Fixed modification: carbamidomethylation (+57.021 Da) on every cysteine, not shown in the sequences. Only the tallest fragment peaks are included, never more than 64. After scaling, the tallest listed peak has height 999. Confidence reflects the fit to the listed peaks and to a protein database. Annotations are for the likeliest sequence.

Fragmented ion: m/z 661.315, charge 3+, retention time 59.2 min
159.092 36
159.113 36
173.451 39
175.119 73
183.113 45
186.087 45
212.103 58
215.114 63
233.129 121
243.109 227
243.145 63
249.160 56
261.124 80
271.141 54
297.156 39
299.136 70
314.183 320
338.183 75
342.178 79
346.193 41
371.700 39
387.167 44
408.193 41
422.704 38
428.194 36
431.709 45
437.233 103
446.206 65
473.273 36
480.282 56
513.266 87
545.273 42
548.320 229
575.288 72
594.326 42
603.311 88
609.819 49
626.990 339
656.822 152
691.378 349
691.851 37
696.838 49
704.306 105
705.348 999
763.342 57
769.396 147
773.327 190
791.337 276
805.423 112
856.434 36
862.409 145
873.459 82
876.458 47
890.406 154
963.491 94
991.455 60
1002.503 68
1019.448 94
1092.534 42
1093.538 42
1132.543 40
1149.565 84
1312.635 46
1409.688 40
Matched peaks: y4 at 480.28; y5 at 594.33; y6 at 691.38; y6++ at 346.19; y7 at 805.42; y8 at 876.46; y9 at 963.49; y10 at 1092.53; b6 at 704.31; b7 at 791.34; b8 at 890.41; b9 at 1019.45; b7-H2O at 773.33; b7-H2O++ at 387.17; a7 at 763.34; a8 at 862.41; a9 at 991.46; internal PNS at 299.14; internal PNSF at 446.21; internal PNSFV at 545.27; y10 isotope at 1093.54
Top hit: MGRETESVESANPNSFVK
Match confidence: confident, 99%
Modified residues: none
Elemental formula: C82H132N24O31S
Calculated mass: 1980.9211 Da
Intensity explained: 32%
Bond coverage: 9 of 17
From protein: Peptidase, U32 family (yegQ, D5RCV1)
Precursor neutral mass: 1980.923 Da

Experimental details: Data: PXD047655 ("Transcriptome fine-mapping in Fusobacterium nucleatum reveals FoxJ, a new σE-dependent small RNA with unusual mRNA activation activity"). Sample species: Fusobacterium nucleatum subsp. nucleatum ATCC 23726. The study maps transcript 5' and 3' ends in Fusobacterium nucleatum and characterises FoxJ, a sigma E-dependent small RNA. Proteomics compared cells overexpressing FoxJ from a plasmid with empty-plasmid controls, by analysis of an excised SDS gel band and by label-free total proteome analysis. Recorded for this sample: strain: ATCC 23726; material: cells; genome: NZ_CP028109.1. enzyme=trypsin. The measurements used Orbitrap Fusion as the mass spectrometer and HCD for fragmentation.